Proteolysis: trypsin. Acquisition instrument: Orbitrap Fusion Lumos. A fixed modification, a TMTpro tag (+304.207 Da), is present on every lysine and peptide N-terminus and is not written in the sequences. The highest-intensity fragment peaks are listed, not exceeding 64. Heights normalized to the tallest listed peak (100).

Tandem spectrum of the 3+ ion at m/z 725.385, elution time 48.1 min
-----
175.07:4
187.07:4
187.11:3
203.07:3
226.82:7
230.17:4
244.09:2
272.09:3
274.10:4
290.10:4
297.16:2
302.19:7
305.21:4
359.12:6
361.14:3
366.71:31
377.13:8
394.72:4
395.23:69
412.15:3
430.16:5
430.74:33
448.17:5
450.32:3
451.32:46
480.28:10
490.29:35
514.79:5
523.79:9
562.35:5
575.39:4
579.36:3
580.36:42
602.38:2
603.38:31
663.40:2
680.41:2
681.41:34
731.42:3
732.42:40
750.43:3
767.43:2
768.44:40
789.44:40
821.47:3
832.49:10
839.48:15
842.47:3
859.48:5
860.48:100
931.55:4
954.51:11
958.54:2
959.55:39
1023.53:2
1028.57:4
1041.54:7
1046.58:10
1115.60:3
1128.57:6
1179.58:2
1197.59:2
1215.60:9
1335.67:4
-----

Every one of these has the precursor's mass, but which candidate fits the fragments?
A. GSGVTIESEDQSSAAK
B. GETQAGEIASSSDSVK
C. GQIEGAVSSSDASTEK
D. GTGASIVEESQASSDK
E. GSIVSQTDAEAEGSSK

Answer C: GQIEGAVSSSDASTEK. Matched b and y ion counts: 1 for A, 3 for B, 17 for C, 1 for D and 3 for E.

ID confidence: 99%
Fragment matches: SS internal (175.07), EG internal (187.07), VS internal (187.11), SD internal (203.07), SSD-H2O internal (272.09), SDA internal (274.10), SSD internal (290.10), intact tag (305.21), SSDA internal (361.14), SSSD internal (377.13), y_1 (451.32), b_2 (490.29), y_2-H2O (562.35), a_3 (575.39), y_2 (580.36), b_3 (603.38), y_3-H2O (663.40), y_3 (681.41), b_4 (732.42), y_4-H2O (750.43), y_4 (768.44), b_5 (789.44), y_5-H2O (821.47), a_6 (832.49), y_5 (839.48), b_6-H2O (842.47), b_6 (860.48), a_7 (931.55), y_6 (954.51), b_7 (959.55), y_7-H2O (1023.53), b_8-H2O (1028.57), y_7 (1041.54), b_8 (1046.58), b_9-H2O (1115.60), y_8 (1128.57), y_9-H2O (1197.59), y_9 (1215.60), b_11 (1335.67)